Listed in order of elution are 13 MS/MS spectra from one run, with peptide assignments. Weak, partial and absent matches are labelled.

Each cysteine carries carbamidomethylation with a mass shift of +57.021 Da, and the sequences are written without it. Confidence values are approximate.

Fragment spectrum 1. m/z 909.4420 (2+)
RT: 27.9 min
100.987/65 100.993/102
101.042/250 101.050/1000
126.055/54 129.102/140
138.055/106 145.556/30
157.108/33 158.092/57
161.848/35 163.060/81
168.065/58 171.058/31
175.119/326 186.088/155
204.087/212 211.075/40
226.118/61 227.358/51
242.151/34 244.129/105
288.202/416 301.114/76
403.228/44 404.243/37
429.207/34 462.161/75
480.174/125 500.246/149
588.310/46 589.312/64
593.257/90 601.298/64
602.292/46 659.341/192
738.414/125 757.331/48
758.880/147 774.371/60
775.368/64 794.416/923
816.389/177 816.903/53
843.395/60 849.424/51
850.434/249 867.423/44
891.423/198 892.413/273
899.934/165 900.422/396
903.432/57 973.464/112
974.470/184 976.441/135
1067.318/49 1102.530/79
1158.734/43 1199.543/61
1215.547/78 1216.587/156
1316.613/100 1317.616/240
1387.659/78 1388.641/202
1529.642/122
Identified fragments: 175.119 -> y1 +R, 288.202 -> y2 +L, 403.228 -> y3 +D, 588.310 -> y5 +GQ, 659.341 -> y6 +A, 774.371 -> y7 +D, 973.464 -> y9 +AQ, 1317.616 -> y12 +TN[Deamidated]Q, 1388.641 -> y13 +A, 758.880 -> y14++ +K, 816.389 -> y15++ +D, 186.088 -> b2 +NA, 301.114 -> b3 +D, 429.207 -> b4 +K, 500.246 -> b5 +A, 601.298 -> b6 +T, 1529.642 -> b15, 157.108 -> y1-H2O, 1199.543 -> y11-NH3, 843.395 -> y16-NH3++, 158.092 -> a2, 899.934 -> precursor-H2O++, 900.422 -> precursor-NH3++, 589.312 -> y5 M+1, 775.368 -> y7 M+1, 974.470 -> y9 M+1
Rank 1: NADKATN[Deamidated]QAQDAGQDLR as its M+1 isotope
Match confidence: very low
Other contenders: NADKATNQAQDAGQDLR as its M+2 isotope [very low]; NADKATNQAQ[Deamidated]DAGQDLR as its M+1 isotope [very low]; NADKATNQ[Deamidated]AQDAGQDLR as its M+1 isotope [very low]

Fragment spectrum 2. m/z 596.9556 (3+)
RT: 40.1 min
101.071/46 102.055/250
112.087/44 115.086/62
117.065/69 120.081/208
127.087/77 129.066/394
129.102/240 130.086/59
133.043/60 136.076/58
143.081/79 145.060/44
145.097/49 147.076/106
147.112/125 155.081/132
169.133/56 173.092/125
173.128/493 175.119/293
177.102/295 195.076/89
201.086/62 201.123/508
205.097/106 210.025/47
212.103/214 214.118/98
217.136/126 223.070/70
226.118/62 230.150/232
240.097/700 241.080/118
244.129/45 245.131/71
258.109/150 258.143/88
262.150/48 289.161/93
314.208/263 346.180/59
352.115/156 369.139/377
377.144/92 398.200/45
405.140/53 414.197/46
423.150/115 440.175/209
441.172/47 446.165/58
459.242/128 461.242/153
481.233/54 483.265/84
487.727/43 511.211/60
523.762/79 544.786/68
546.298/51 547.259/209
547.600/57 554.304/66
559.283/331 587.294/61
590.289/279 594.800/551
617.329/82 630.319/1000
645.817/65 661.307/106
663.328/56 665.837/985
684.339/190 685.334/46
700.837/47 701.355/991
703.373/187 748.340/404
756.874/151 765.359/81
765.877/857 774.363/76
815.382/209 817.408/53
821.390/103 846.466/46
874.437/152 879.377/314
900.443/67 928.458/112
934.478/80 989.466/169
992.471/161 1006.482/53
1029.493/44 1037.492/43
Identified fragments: 175.119 -> y1 +R, 459.242 -> y7++, 523.762 -> y8++ +E, 559.283 -> y9++ +A, 594.800 -> y10++ +A, 630.319 -> y11++ +A, 665.837 -> y12++ +A, 701.355 -> y13++ +A, 765.877 -> y14++ +E, 258.109 -> b2 +EQ, 900.443 -> y7-NH3, 1029.493 -> y8-NH3, 756.874 -> y14-H2O++, 821.390 -> y15-NH3++, 240.097 -> b2-H2O, 241.080 -> b2-NH3, 369.139 -> b3-H2O, 440.175 -> b4-H2O, 511.211 -> b5-H2O, 102.055 -> a1, 115.086 -> int(AA-CO), 143.081 -> int(AA), 173.092 -> int(EA-CO), 201.086 -> int(EA), 214.118 -> int(AAA), 101.071 -> imm. Q, 112.087 -> imm. R-NH3
Rank 1: EQEAAAAAESEEQLRR as its M+1 isotope
Match confidence: very high

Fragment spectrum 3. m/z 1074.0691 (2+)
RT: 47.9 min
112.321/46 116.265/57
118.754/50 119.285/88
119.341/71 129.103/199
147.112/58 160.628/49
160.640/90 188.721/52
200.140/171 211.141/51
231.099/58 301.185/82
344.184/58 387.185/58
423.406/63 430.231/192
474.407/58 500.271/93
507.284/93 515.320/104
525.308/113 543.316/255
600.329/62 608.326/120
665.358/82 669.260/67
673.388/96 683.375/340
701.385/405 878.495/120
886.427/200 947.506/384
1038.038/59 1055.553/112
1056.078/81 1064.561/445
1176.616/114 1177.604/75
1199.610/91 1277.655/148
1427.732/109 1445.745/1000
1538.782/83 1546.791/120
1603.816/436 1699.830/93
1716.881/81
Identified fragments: 147.112 -> y1 +K, 507.284 -> y5, 608.326 -> y6 +T, 947.506 -> y9 +PLE, 1176.616 -> y11 +TQ, 1277.655 -> y12 +T, 1445.745 -> y14 +PA, 1546.791 -> y15 +T, 1603.816 -> y16 +G, 1716.881 -> y17 +I, 1038.038 -> y20++ +KTE, 200.140 -> b2 +AK, 301.185 -> b3 +T, 430.231 -> b4 +E, 543.316 -> b5 +I, 600.329 -> b6 +G, 701.385 -> b7 +T, 1199.610 -> b12, 1538.782 -> b15 +PLE, 129.103 -> y1-H2O, 1427.732 -> y14-H2O, 525.308 -> b5-H2O, 683.375 -> b7-H2O, 515.320 -> a5, 673.388 -> a7, 1064.561 -> precursor-H2O++, 231.099 -> int(TE)
Rank 1: AKTEIGTPATTQPLETTSTAK as its M+1 isotope
Match confidence: very high

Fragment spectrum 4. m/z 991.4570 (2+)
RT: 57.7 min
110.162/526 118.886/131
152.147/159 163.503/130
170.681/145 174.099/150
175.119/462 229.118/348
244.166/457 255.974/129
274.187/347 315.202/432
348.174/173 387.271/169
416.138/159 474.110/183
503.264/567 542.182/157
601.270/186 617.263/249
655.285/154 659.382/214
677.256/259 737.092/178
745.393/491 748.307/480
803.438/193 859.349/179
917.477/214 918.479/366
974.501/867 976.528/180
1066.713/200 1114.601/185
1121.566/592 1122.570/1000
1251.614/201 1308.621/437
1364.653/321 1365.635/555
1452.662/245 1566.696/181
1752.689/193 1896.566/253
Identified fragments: 175.119 -> y1 +R, 274.187 -> y2 +V, 387.271 -> y3 +I, 659.382 -> y7, 803.438 -> y9 +GS, 917.477 -> y11 +GG, 974.501 -> y12 +G, 1121.566 -> y13 +F, 1364.653 -> y16 +GGE, 229.118 -> b2 +ID, 859.349 -> b10, 918.479 -> y11 M+1, 1122.570 -> y13 M+1
Rank 1: IDADGGSGGEFGGGGSGGSAIVR as its M+2 isotope
Match confidence: high

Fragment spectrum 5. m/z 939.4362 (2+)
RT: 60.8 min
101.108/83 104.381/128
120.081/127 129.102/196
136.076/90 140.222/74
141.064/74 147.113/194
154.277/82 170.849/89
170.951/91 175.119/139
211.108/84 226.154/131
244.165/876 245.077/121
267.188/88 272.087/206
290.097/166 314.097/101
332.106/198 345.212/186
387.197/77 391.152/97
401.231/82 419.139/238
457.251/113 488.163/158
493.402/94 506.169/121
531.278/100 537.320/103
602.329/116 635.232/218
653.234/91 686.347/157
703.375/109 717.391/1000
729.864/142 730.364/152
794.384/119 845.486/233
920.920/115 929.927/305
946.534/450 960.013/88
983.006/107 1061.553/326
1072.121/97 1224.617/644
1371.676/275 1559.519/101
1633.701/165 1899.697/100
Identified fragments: 147.113 -> y1 +K, 244.165 -> y2 +P, 345.212 -> y3 +T, 717.391 -> y7, 845.486 -> y8 +K, 946.534 -> y9 +T, 1061.553 -> y10 +D, 531.278 -> y10++, 1224.617 -> y11 +Y, 1371.676 -> y12 +F, 686.347 -> y12++, 729.864 -> y13++ +S, 794.384 -> y14++ +E, 290.097 -> b3 +SSD, 419.139 -> b4 +E, 506.169 -> b5 +S, 653.234 -> b6 +F, 1633.701 -> b15, 129.102 -> y1-H2O, 226.154 -> y2-H2O, 602.329 -> y6-H2O, 272.087 -> b3-H2O, 488.163 -> b5-H2O, 635.232 -> b6-H2O, 929.927 -> precursor-H2O++, 245.077 -> int(DE), 314.097 -> int(SDE-H2O), 332.106 -> int(SDE), 101.108 -> imm. K, 120.081 -> imm. F, 136.076 -> imm. Y, 730.364 -> y13++ M+1
Rank 1: SSDESFYDTKPGFATPK as its M+1 isotope
Match confidence: very high

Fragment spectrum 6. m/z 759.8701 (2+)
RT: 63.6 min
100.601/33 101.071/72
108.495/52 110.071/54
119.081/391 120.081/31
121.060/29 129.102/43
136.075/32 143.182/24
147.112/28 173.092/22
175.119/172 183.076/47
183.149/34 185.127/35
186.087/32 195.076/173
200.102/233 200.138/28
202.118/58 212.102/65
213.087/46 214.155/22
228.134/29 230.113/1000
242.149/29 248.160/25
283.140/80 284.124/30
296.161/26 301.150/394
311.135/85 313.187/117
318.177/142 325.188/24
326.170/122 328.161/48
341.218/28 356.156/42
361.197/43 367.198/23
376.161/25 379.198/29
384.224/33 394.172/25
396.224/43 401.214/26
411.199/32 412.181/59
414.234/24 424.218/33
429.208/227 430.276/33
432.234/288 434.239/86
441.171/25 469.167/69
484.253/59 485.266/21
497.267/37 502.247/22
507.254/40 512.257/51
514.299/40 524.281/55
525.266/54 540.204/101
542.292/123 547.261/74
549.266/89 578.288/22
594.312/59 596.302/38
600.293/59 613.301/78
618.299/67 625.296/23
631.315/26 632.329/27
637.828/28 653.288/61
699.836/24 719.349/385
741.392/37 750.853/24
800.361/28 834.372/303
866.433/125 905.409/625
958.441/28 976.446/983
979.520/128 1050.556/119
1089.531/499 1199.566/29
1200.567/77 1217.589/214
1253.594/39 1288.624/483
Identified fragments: 175.119 -> y1 +R, 361.197 -> y2 +W, 432.234 -> y3 +A, 547.261 -> y4 +D, 618.299 -> y5 +A, 719.349 -> y6 +T, 834.372 -> y7 +D, 905.409 -> y8 +A, 976.446 -> y9 +A, 1089.531 -> y10 +L, 1217.589 -> y11 +Q, 1288.624 -> y12 +A, 230.113 -> b2 +TQ, 301.150 -> b3 +A, 429.208 -> b4 +Q, 542.292 -> b5 +L, 600.293 -> y5-H2O, 958.441 -> y9-H2O, 1200.567 -> y11-NH3, 699.836 -> y13-H2O++, 212.102 -> b2-H2O, 213.087 -> b2-NH3, 283.140 -> b3-H2O, 284.124 -> b3-NH3, 411.199 -> b4-H2O, 412.181 -> b4-NH3, 524.281 -> b5-H2O, 525.266 -> b5-NH3, 596.302 -> b6-NH3, 202.118 -> a2, 401.214 -> a4, 514.299 -> a5, 750.853 -> precursor-NH3++, 173.092 -> int(TA), 185.127 -> int(LA), 200.102 -> int(QA), 214.155 -> int(QL-CO), 242.149 -> int(QL), 313.187 -> int(AQL), 328.161 -> int(QAQ), 384.224 -> int(AQLA), 101.071 -> imm. Q
Rank 1: TQAQLAADTADAWR as its M+1 isotope
Match confidence: very high

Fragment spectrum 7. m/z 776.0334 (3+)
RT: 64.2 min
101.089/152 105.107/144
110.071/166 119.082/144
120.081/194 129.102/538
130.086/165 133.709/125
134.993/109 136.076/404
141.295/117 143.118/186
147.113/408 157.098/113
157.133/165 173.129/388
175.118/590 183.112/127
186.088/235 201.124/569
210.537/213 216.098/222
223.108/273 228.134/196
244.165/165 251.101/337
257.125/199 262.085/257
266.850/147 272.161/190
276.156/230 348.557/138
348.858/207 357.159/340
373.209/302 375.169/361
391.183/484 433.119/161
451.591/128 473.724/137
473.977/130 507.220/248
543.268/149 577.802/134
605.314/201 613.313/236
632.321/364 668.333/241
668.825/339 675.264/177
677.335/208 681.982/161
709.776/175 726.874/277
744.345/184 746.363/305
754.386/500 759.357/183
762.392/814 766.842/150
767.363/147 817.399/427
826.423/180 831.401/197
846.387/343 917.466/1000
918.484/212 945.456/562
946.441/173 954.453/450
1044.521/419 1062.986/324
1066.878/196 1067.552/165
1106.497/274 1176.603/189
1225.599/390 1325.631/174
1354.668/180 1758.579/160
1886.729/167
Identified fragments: 175.118 -> y1 +R, 632.321 -> y6, 746.363 -> y7 +N, 817.399 -> y8 +A, 954.453 -> y9 +H, 1067.552 -> y10 +L, 577.802 -> y11++ +S, 1225.599 -> y12 +A, 613.313 -> y12++, 677.335 -> y13++ +Q, 726.874 -> y14++ +V, 762.392 -> y15++ +A, 826.423 -> y16++ +Q, 1062.986 -> y20++, 1106.497 -> y21++ +S, 201.124 -> b2 +IS, 668.333 -> y13-H2O++, 668.825 -> y13-NH3++, 183.112 -> b2-H2O, 173.129 -> a2, 272.161 -> int(ASL), 433.119 -> int(SDDD), 110.071 -> imm. H
Rank 1: ISDDDQQAVQASLHANPAAMSR as its M+1 isotope
Match confidence: very high

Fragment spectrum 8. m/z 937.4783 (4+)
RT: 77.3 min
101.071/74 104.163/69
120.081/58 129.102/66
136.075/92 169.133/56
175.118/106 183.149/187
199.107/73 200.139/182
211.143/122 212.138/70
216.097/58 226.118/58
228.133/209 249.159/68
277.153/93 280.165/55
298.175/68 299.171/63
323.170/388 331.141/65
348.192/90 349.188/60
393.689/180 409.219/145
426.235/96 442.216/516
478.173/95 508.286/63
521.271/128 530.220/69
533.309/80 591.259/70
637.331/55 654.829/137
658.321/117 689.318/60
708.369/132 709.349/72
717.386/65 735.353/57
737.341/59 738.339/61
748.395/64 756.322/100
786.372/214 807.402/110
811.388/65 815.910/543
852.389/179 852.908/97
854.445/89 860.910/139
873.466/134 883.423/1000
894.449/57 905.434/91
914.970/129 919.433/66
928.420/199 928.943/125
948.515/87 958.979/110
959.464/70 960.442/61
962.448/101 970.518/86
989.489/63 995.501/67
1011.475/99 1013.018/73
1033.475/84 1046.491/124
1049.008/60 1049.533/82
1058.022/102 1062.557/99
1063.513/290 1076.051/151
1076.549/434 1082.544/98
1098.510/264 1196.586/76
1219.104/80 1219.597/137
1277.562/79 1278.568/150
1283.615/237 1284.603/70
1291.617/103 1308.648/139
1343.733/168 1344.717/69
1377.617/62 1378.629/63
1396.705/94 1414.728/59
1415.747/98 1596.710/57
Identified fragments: 175.118 -> y1 +R, 689.318 -> y6, 786.372 -> y7 +P, 393.689 -> y7++, 883.423 -> y8 +P, 442.216 -> y8++, 1011.475 -> y9 +Q, 1098.510 -> y10 +S, 1308.648 -> y12 +PI, 654.829 -> y12++, 815.910 -> y15++ +PPQ, 1013.018 -> y19++, 1076.549 -> y30+++, 216.097 -> b2 +QS, 756.322 -> b7, 1063.513 -> b10 +PPL, 860.910 -> b16++, 958.979 -> b18++ +PV, 1058.022 -> b20++ +PT, 1219.104 -> b23++ +PPQ, 1291.617 -> y12-NH3, 807.402 -> y15-NH3++, 1046.491 -> b10-NH3, 735.353 -> b14-NH3++, 101.071 -> a1, 183.149 -> int(PL-CO), 199.107 -> int(TP), 211.143 -> int(PL), 226.118 -> int(PQ), 280.165 -> int(VPT-H2O), 298.175 -> int(VPT), 323.170 -> int(PPQ), 426.235 -> int(QPIS), 521.271 -> int(PTPPQ), 533.309 -> int(PLPPQ), 658.321 -> int(PPQTYA), 136.075 -> imm. Y, 1219.597 -> b23++ M+1
Rank 1: QSNTSHTPPLPPQTYAPVPTPPQPISQPPPNESSR as its M+2 isotope
Match confidence: high

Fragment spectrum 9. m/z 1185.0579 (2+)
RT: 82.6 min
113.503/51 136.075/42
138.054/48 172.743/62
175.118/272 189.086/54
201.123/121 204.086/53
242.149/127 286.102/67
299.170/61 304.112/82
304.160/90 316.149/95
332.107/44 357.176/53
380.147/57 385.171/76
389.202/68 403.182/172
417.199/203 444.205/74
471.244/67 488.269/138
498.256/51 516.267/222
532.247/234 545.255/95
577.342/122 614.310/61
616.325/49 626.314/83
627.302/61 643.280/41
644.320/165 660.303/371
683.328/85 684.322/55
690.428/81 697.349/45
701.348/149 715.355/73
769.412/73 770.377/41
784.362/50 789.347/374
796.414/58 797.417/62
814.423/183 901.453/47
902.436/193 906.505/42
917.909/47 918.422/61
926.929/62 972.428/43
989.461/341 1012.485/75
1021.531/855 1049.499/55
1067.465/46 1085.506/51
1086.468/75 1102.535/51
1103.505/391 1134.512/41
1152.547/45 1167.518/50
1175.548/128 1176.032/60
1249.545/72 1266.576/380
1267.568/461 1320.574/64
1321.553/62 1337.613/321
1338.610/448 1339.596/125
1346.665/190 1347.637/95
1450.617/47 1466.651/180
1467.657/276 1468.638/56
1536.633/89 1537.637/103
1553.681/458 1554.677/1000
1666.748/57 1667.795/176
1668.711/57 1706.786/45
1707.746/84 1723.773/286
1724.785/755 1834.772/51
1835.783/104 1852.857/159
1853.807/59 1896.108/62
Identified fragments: 175.118 -> y1 +R, 304.160 -> y2 +E, 532.247 -> y4 +NN, 660.303 -> y5 +Q, 789.347 -> y6 +E, 902.436 -> y7 +L, 989.461 -> y8 +S, 1103.505 -> y9 +N, 1266.576 -> y10 +Y, 1337.613 -> y11 +A, 1466.651 -> y12 +E, 1553.681 -> y13 +S, 1666.748 -> y14 +L, 1723.773 -> y15 +G, 1134.512 -> y20++, 201.123 -> b2 +VT, 403.182 -> b4 +SD, 516.267 -> b5 +L, 644.320 -> b6 +Q, 701.348 -> b7 +G, 814.423 -> b8 +L, 901.453 -> b9 +S, 643.280 -> y5-NH3, 972.428 -> y8-NH3, 1085.506 -> y9-H2O, 1086.468 -> y9-NH3, 1249.545 -> y10-NH3, 1320.574 -> y11-NH3, 1536.633 -> y13-NH3, 1706.786 -> y15-NH3, 917.909 -> y16-NH3++, 385.171 -> b4-H2O, 498.256 -> b5-H2O, 626.314 -> b6-H2O, 627.302 -> b6-NH3, 683.328 -> b7-H2O, 684.322 -> b7-NH3, 796.414 -> b8-H2O, 797.417 -> b8-NH3, 1012.485 -> b10-H2O, 488.269 -> a5, 616.325 -> a6, 1175.548 -> precursor-NH3++, 189.086 -> int(TS), 242.149 -> int(LQ), 286.102 -> int(TSD-H2O), 299.170 -> int(LQG), 304.112 -> int(TSD), 316.149 -> int(SDL), 357.176 -> int(DLQ), 417.199 -> int(TSDL), 444.205 -> int(SDLQ), 136.075 -> imm. Y, 1338.610 -> y11 M+1, 1467.657 -> y12 M+1, 1537.637 -> y13-NH3 M+1, 1554.677 -> y13 M+1, 1724.785 -> y15 M+1
Rank 1: VTSDLQGLSEAYNSLEQNNER as its M+2 isotope
Match confidence: very high

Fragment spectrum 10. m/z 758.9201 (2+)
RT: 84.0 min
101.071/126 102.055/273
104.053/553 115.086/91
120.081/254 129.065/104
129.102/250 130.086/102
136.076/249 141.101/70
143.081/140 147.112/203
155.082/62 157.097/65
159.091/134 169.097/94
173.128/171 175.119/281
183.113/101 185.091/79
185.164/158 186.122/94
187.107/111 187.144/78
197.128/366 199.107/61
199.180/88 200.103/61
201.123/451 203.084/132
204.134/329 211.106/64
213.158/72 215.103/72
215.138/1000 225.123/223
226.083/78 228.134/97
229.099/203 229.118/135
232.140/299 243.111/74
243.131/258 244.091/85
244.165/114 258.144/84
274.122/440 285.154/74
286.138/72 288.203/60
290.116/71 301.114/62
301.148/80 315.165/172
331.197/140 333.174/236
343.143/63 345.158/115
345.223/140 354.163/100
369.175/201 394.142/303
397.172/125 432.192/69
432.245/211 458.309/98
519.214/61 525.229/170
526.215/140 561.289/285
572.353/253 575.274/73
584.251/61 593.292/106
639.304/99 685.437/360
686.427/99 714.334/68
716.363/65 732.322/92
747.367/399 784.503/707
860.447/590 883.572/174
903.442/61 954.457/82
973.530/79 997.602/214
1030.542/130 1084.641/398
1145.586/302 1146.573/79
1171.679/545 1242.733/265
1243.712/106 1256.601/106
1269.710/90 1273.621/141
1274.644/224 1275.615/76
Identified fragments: 175.119 -> y1 +R, 232.140 -> y2 +G, 345.223 -> y3 +I, 458.309 -> y4 +L, 572.353 -> y5 +N, 685.437 -> y6 +I, 784.503 -> y7 +V, 883.572 -> y8 +V, 997.602 -> y9 +N, 1084.641 -> y10 +S, 1171.679 -> y11 +S, 1242.733 -> y12 +A, 143.081 -> b2 +AA, 274.122 -> b3 +M, 345.158 -> b4 +A, 432.192 -> b5 +S, 519.214 -> b6 +S, 732.322 -> b8 +NV, 714.334 -> b8-H2O, 115.086 -> a2, 290.116 -> int(MAS), 301.148 -> int(SNV), 104.053 -> imm. M
Rank 1: AAMASSNVVINLIGR as its M+1 isotope
Match confidence: very high

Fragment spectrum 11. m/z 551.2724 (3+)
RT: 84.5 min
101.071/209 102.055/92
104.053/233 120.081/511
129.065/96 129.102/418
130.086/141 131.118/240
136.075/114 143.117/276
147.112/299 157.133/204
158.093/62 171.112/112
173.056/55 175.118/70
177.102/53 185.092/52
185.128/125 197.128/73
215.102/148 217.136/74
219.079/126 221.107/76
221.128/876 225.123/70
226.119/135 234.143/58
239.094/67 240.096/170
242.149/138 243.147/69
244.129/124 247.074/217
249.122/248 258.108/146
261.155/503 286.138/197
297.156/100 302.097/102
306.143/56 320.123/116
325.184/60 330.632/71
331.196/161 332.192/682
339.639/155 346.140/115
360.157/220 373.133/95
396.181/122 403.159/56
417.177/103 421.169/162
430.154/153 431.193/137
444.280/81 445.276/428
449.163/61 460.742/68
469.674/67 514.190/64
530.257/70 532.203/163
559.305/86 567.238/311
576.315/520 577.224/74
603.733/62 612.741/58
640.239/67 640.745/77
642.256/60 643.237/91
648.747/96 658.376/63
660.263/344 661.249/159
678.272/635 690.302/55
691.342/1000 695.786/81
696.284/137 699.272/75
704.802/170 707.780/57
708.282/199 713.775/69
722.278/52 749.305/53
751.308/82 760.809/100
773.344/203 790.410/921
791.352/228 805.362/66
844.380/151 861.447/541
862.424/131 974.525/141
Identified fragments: 147.112 -> y1 +K, 261.155 -> y2 +N, 332.192 -> y3 +A, 445.276 -> y4 +L, 576.315 -> y5 +M, 691.342 -> y6 +D, 790.410 -> y7 +V, 861.447 -> y8 +A, 974.525 -> y9 +L, 249.122 -> b2 +TF, 306.143 -> b3 +G, 421.169 -> b4 +D, 678.272 -> b6 +EQ, 791.352 -> b7 +L, 129.102 -> y1-H2O, 130.086 -> y1-NH3, 243.147 -> y2-H2O, 244.129 -> y2-NH3, 403.159 -> b4-H2O, 532.203 -> b5-H2O, 660.263 -> b6-H2O, 661.249 -> b6-NH3, 773.344 -> b7-H2O, 844.380 -> b8-H2O, 221.128 -> a2, 143.117 -> int(AV-CO), 157.133 -> int(LA-CO), 171.112 -> int(AV), 173.056 -> int(GD), 185.128 -> int(LA), 215.102 -> int(VD), 219.079 -> int(DM-CO), 240.096 -> int(EQ-H2O), 242.149 -> int(QL), 247.074 -> int(DM), 258.108 -> int(EQ), 286.138 -> int(AVD), 302.097 -> int(GDE), 320.123 -> int(FGD), 346.140 -> int(VDM), 360.157 -> int(DML), 373.133 -> int(DEQ), 417.177 -> int(AVDM), 430.154 -> int(GDEQ), 431.193 -> int(DMLA), 449.163 -> int(FGDE), 101.071 -> imm. Q, 102.055 -> imm. E, 104.053 -> imm. M, 120.081 -> imm. F
Rank 1: TFGDEQLAVDMLANK
Match confidence: very high

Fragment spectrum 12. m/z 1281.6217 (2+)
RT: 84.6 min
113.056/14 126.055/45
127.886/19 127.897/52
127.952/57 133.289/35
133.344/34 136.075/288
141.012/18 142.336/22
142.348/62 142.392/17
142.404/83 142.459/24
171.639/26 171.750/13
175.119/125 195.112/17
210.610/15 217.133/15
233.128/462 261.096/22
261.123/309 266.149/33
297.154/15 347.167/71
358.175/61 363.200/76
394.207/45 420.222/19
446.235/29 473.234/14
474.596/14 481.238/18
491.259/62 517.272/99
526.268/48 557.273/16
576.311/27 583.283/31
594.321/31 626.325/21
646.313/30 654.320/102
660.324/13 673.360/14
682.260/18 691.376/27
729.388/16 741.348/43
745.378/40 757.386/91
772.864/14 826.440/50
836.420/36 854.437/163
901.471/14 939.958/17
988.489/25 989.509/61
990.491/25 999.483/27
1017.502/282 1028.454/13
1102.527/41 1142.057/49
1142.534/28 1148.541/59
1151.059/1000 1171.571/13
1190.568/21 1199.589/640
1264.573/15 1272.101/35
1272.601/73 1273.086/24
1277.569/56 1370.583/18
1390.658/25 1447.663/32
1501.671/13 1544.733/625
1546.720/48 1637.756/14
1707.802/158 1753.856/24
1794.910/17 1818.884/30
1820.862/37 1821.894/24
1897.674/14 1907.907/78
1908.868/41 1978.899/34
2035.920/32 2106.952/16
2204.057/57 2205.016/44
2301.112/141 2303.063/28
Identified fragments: 175.119 -> y1 +R, 347.167 -> y3 +GD, 446.235 -> y4 +V, 517.272 -> y5 +A, 646.313 -> y6 +E, 745.378 -> y7 +V, 901.471 -> y9 +GV, 988.489 -> y10 +S, 1148.541 -> y11 +C, 1277.569 -> y12 +E, 1390.658 -> y13 +L, 1447.663 -> y14 +G, 1544.733 -> y15 +P, 772.864 -> y15++, 1707.802 -> y16 +Y, 1820.862 -> y17 +L, 1907.907 -> y18 +S, 2204.057 -> y22, 1102.527 -> y22++, 2301.112 -> y23 +P, 1151.059 -> y23++, 1199.589 -> y24++ +P, 261.123 -> b2 +YP, 358.175 -> b3 +P, 526.268 -> b5 +PA, 583.283 -> b6 +G, 654.320 -> b7 +A, 741.348 -> b8 +S, 854.437 -> b9 +L, 1017.502 -> b10 +Y, 1171.571 -> b12 +PG, 826.440 -> y8-H2O, 1142.057 -> y23-H2O++, 1142.534 -> y23-NH3++, 1190.568 -> y24-H2O++, 836.420 -> b9-H2O, 999.483 -> b10-H2O, 233.128 -> a2, 626.325 -> a7, 989.509 -> a10, 1272.101 -> precursor-H2O++, 1272.601 -> precursor-NH3++, 195.112 -> int(PP), 266.149 -> int(PPA), 297.154 -> int(PAGA), 363.200 -> int(PPPA), 394.207 -> int(PPAGA), 420.222 -> int(PPPAG), 481.238 -> int(PPAGAS), 491.259 -> int(PPPAGA), 136.075 -> imm. Y
Rank 1: YPPPAGASLYPGLECSGVVEAVGDR as its M+1 isotope
Match confidence: very high

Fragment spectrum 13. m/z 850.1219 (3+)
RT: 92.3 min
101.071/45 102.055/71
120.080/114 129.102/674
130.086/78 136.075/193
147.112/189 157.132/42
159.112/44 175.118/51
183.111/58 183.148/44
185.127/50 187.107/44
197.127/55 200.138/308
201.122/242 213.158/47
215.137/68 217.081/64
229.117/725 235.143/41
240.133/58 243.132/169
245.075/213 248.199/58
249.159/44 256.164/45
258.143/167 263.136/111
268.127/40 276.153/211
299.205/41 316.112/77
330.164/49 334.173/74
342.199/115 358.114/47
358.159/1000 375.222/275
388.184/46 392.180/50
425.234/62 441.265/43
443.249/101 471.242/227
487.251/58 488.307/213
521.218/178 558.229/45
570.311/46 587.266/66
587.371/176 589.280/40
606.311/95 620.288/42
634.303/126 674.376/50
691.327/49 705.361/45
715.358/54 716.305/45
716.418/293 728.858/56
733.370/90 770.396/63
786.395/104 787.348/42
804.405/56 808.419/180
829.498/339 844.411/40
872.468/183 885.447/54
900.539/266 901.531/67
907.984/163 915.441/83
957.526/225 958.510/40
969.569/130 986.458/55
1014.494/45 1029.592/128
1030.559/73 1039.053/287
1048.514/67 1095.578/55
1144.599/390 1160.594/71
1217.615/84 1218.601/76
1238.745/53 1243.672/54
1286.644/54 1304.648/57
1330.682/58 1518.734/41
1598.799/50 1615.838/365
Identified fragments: 147.112 -> y1 +K, 276.153 -> y2 +E, 375.222 -> y3 +V, 488.307 -> y4 +L, 587.371 -> y5 +V, 716.418 -> y6 +E, 829.498 -> y7 +L, 900.539 -> y8 +A, 1029.592 -> y9 +E, 1144.599 -> y10 +D, 1243.672 -> y11 +V, 1330.682 -> y12 +S, 1615.838 -> y15 +PST, 808.419 -> y15++, 872.468 -> y16++ +K, 907.984 -> y17++ +A, 957.526 -> y18++ +V, 1039.053 -> y19++ +Y, 1095.578 -> y20++ +L, 1217.615 -> y22++ +DE, 229.117 -> b2 +LD, 358.159 -> b3 +E, 471.242 -> b4 +L, 634.303 -> b5 +Y, 733.370 -> b6 +V, 804.405 -> b7 +A, 1304.648 -> b12, 1518.734 -> b14 +VD, 129.102 -> y1-H2O, 130.086 -> y1-NH3, 258.143 -> y2-H2O, 1598.799 -> y15-NH3, 715.358 -> b6-H2O, 786.395 -> b7-H2O, 1286.644 -> b12-H2O, 201.122 -> a2, 330.164 -> a3, 443.249 -> a4, 606.311 -> a5, 157.132 -> int(AL-CO), 159.112 -> int(SV-CO), 185.127 -> int(AL), 187.107 -> int(SV), 200.138 -> int(AK), 213.158 -> int(VL), 215.137 -> int(EL-CO), 217.081 -> int(DE-CO), 235.143 -> int(YV-CO), 243.132 -> int(EL), 245.075 -> int(DE), 263.136 -> int(YV), 299.205 -> int(VAK), 316.112 -> int(DEA), 334.173 -> int(YVA), 342.199 -> int(LEV), 441.265 -> int(EVLV), 521.218 -> int(DELY), 587.266 -> int(PSTSVD), 102.055 -> imm. E, 136.075 -> imm. Y
Rank 1: LDELYVAKPSTSVDEALEVLVEK as its M+1 isotope
Match confidence: very high

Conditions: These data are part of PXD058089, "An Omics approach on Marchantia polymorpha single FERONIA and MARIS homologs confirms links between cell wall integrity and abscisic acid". Sample organism: Marchantia polymorpha. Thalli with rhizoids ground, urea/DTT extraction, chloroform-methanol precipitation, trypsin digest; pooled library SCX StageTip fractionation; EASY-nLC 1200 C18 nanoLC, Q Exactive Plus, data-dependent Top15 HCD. Conditions of this sample: run type: fraction series; material: thallus with rhizoids; pooled conditions: Tak-1, Tak-2, Mpfer-1, Mpmri-1; extract: strong cation exchange fractionation; fraction: SCX fraction 5. Peptides were generated by digestion with trypsin. Precursors were fragmented using HCD; instrument: Q Exactive Plus.